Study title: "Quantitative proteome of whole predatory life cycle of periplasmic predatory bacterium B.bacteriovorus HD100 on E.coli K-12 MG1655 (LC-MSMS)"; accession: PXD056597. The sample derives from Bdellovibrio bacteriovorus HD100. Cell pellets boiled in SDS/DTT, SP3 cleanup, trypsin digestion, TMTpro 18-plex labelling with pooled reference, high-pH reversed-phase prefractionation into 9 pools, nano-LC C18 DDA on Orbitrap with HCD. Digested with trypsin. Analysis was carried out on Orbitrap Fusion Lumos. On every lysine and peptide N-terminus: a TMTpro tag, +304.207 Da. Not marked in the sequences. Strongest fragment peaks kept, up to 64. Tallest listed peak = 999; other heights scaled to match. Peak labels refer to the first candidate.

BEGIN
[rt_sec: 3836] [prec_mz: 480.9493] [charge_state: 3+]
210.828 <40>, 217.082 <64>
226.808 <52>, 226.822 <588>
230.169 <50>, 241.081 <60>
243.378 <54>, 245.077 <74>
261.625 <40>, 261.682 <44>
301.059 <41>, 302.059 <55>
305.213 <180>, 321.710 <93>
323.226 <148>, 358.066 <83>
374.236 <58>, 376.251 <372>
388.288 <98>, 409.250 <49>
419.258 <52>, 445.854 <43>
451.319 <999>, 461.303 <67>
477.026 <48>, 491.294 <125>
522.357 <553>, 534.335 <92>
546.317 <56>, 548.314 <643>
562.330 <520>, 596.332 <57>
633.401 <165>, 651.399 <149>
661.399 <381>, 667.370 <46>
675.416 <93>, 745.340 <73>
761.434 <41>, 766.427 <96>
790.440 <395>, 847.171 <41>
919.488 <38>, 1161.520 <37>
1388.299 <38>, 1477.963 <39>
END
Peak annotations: 451.319 (y1+); 522.357 (y2+); 261.682 (y2++); 651.399 (y3+); 766.427 (y4+); 376.251 (b1+); 562.330 (b2+); 675.416 (b3+); 790.440 (b4+); 919.488 (b5+); 534.335 (a2+); 217.082 (internal-DE-CO); 245.077 (internal-DE); 305.213 (cleaved tag)
Assignment: AWIDEAK
Match confidence: moderate
Other candidates: WGIEEAK (very low)
Another sequence also explains some of the peaks.
Measured neutral mass: 1439.826 Da